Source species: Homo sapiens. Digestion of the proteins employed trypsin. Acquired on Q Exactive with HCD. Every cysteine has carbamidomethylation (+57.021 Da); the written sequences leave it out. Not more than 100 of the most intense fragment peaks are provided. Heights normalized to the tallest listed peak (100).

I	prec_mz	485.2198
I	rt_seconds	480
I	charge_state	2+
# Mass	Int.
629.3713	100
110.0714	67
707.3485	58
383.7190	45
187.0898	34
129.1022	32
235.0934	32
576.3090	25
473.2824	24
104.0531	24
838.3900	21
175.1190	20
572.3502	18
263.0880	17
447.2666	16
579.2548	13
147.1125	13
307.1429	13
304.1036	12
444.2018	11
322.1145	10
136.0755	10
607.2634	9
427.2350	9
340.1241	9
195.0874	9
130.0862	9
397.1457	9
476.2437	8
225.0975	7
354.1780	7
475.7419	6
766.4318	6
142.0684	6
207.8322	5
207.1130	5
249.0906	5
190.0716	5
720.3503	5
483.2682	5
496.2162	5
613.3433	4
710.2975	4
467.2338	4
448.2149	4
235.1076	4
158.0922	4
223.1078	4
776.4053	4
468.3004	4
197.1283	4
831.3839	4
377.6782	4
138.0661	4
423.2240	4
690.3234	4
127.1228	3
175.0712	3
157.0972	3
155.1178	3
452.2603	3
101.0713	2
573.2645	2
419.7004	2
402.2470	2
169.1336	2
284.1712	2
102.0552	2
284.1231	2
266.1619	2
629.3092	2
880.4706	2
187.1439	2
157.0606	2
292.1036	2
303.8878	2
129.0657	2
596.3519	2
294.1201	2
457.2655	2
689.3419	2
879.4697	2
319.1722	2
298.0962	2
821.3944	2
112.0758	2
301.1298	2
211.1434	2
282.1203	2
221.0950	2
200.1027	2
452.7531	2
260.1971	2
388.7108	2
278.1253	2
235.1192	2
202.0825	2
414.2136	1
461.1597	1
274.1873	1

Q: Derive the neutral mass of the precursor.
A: By the relation M = (m/z − 1.00728) × 2, M is 968.425 Da.

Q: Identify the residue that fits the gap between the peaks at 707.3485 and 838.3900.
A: Taking the difference yields 131.0415, in agreement with methionine (M), residue mass 131.0405.

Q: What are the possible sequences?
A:
1. MMMQ[+0.9840]SGRK: near certain, 99%

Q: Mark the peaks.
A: 104.0531 -> imm M, 129.1022 -> y1-H2O, 130.0862 -> y1-NH3, 147.1125 -> y1, 235.0934 -> a2, 263.0880 -> b2, 354.1780 -> y6++, 419.7004 -> y7++, 447.2666 -> y4, 576.3090 -> y5, 689.3419 -> y6-H2O, 690.3234 -> y6-NH3, 707.3485 -> y6, 838.3900 -> y7